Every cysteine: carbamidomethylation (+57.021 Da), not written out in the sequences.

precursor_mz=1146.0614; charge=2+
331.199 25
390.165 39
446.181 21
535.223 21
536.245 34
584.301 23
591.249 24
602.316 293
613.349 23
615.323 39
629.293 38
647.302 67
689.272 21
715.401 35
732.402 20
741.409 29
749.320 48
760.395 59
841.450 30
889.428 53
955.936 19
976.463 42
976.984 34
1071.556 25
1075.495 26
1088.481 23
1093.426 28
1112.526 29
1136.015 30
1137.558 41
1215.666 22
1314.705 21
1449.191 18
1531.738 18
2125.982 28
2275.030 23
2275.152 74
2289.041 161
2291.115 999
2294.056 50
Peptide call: PYEGSILEADCDILIPAASEK
ID confidence: very likely, 90%
Could also be: n/a
Modifications: only the fixed ones
Elemental formula: C100H159N23O36S
Matched intensity: 64%
Bond coverage: 7 of 20
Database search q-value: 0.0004
Precursor neutral mass: 2290.108 Da
Residues the ladder does not order: P1-E3, G4-I6, A9-D10, C11-L14, P16-K21
Peak annotations:
m/z 390.165: b3
m/z 584.301: y6-H2O
m/z 602.316: y6
m/z 629.293: b6-H2O
m/z 647.302: b6
m/z 715.401: y7
m/z 760.395: b7
m/z 889.428: b8
m/z 1075.495: b10
m/z 1137.558: p-NH3++
m/z 1531.738: y14
m/z 2291.115: p

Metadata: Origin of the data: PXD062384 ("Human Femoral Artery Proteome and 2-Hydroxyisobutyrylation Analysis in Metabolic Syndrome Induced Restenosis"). The sample was sourced from Homo sapiens. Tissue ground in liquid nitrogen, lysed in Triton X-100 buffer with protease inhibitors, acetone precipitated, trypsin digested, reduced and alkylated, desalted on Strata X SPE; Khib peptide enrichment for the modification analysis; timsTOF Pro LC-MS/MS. Digest: trypsin. Spectra were acquired on timsTOF Pro. Processing: isotope clusters collapsed and converted to charge 1; other peaks left as measured.